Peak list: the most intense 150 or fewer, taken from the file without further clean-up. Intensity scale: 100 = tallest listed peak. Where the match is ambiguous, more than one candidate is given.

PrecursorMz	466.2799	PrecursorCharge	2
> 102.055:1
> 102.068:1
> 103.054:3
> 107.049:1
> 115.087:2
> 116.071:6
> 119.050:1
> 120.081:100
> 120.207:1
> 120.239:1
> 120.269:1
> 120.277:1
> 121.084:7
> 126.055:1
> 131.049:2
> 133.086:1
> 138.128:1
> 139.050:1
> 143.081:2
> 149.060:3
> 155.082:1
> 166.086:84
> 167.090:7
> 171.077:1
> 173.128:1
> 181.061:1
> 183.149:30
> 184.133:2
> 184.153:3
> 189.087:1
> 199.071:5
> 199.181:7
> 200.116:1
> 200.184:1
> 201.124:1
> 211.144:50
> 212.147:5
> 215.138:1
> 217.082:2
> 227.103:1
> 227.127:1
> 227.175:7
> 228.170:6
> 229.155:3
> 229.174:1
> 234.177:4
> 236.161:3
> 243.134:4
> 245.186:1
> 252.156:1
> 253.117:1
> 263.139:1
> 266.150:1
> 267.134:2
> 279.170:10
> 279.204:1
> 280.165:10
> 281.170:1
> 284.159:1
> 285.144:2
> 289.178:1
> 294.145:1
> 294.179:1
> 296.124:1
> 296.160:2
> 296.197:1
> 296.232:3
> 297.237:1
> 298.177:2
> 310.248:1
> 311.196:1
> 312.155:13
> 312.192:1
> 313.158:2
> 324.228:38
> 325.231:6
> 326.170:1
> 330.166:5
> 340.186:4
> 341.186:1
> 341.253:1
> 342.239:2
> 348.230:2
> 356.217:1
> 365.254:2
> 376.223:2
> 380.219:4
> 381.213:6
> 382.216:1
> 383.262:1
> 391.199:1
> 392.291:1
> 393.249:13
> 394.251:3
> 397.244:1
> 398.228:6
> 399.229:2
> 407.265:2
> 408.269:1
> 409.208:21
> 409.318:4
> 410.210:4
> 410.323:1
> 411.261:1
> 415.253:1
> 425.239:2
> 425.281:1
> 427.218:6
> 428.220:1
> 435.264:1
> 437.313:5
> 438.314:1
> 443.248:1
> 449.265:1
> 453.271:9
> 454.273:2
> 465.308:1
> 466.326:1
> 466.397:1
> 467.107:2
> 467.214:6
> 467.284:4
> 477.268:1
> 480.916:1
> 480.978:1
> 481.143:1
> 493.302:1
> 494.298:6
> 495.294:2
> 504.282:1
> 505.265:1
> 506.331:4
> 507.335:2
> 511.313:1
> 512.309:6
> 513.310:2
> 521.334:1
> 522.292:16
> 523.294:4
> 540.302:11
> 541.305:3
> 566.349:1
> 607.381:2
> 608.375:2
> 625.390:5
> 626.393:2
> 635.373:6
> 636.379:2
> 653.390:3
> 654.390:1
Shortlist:
- ESLPLLIF: firm
Modifications: none; Error: +2.8 ppm; Explained intensity: 70%; Bond coverage: 6 of 7; Taxon: Drosophila melanogaster; Cleavage: one end was not made by the enzyme
Peak assignments: {"102.055": "a1", "120.081": "immonium F", "166.086": "y1", "167.090": "y1 iso1", "173.128": "internal-SL-CO", "183.149": "internal-LP-CO", "184.153": "internal-LP-CO iso1", "189.087": "a2", "199.071": "b2-H2O", "199.181": "internal-LL-CO", "200.184": "internal-LL-CO iso1", "201.124": "internal-SL", "211.144": "internal-LP", "212.147": "internal-LP iso1", "217.082": "b2", "227.175": "internal-LL", "279.170": "y2", "280.165": "internal-SLP-H2O", "281.170": "internal-SLP-H2O iso1", "298.177": "internal-SLP", "312.155": "b3-H2O", "313.158": "b3-H2O iso1", "324.228": "internal-LPL", "325.231": "internal-LPL iso1", "330.166": "b3", "409.208": "b4-H2O", "410.210": "b4-H2O iso1", "411.261": "internal-SLPL", "427.218": "b4", "428.220": "b4 iso1", "437.313": "internal-LPLL", "438.314": "internal-LPLL iso1", "512.309": "a5", "513.310": "a5 iso1", "522.292": "b5-H2O", "523.294": "b5-H2O iso1", "540.302": "b5", "541.305": "b5 iso1", "625.390": "a6", "626.393": "a6 iso1", "635.373": "b6-H2O", "636.379": "b6-H2O iso1", "653.390": "b6", "654.390": "b6 iso1"}

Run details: Sample: Drosophila melanogaster. Cleaved with trypsin. How were the spectra acquired? On Q Exactive, using HCD.